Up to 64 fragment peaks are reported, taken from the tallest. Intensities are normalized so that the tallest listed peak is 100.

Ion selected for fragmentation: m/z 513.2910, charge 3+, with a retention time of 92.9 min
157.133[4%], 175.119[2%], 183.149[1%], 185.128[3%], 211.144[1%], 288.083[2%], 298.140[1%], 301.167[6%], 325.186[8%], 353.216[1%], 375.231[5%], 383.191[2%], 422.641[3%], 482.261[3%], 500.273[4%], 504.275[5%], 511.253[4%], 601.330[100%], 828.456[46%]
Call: ALESVPLNLPESLR, 0.99
Molecular formula: C68H116N18O22
Theoretical neutral mass: 1536.8512 Da
Matched intensity: 94%
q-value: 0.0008
Protein: Mimecan (OGN, P20774)
Location: 224-237
Neutral mass: 1536.851 Da
Peaks accounted for: a2 (157.133), y1 (175.119), PL-CO internal (183.149), b2 (185.128), PL internal (211.144), y5++ (301.167), PLN internal (325.186), y3 (375.231), b4-H2O (383.191), b5-H2O (482.261), b5 (500.273), y4 (504.275), y5 (601.330), y7 (828.456)

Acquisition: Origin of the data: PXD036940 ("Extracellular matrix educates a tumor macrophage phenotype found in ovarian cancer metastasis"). Sample: Homo sapiens. The study asks whether the tumor extracellular matrix directly educates tumor-associated macrophage phenotypes in ovarian cancer omental metastasis. Patient metastatic tissues were decellularized, and their ECM composition was profiled by ECM-focused proteomics; these profiles were grouped into ECM composition groups and related to disease score and immune cell counts. Monocytes were then cultured on the decellularized tissues. Sample conditions: clinical group: ovarian cancer metastasis; extract: ECM enrichment, urea solubilization, trypsin digest. Enzymatic digestion was performed using trypsin. The data come from Q Exactive.